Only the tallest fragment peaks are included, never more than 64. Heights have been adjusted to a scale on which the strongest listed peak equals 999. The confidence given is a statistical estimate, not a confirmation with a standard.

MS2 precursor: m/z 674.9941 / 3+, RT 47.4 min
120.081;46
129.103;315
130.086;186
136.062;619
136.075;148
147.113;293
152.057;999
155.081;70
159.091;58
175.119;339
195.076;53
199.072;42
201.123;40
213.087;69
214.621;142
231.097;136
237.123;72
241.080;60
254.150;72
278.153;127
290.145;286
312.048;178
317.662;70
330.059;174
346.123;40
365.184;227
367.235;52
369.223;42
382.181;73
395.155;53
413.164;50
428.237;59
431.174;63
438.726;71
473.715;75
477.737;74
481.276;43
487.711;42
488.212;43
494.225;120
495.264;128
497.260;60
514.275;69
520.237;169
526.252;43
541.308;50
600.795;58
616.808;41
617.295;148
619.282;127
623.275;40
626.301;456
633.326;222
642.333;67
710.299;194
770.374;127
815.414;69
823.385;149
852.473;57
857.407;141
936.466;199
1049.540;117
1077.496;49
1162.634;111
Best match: RRDS[+79.9663]HELLLLSEESMK (secure)
Modified residues: phosphorylation on S4
Monoisotopic mass: 2021.9605 Da
Explained intensity: 35%
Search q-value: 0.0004
Organism: Mus musculus
Measured neutral mass: 2021.960 Da
Residues the ladder does not order: R1-D3, S4-E6
Interpreted peaks: 129.103 = y1-18; 147.113 = y1; 365.184 = y3; 936.466 = y8; 710.299 = y6; 130.086 = y1-17; 823.385 = y7; 214.621 = b3(2+); 495.264 = b8-98(2+); 278.153 = y2; 494.225 = y4; 1049.540 = y9; 1162.634 = y10; 382.181 = b6-98(2+); 438.726 = b7-98(2+); 317.662 = b5-98(2+); 642.333 = p-98(3+); 431.174 = b6(2+); 497.260 = b4-98; 428.237 = b3; 600.795 = b9(2+); 488.212 = b7(2+)+i; 487.711 = b7(2+); 346.123 = SEE internal; 623.275 = y5

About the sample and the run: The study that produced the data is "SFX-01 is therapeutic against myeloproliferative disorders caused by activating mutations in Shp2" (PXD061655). The sample analysed here came from Mus musculus. Sample conditions: material: CD11b+ myeloid bone marrow cells; genotype: Ptpn11 D61G heterozygous; time: 2 h; medium: serum-free medium; extract: TiO2-enriched phosphopeptides. The protease used was trypsin. MS instrument: Q Exactive.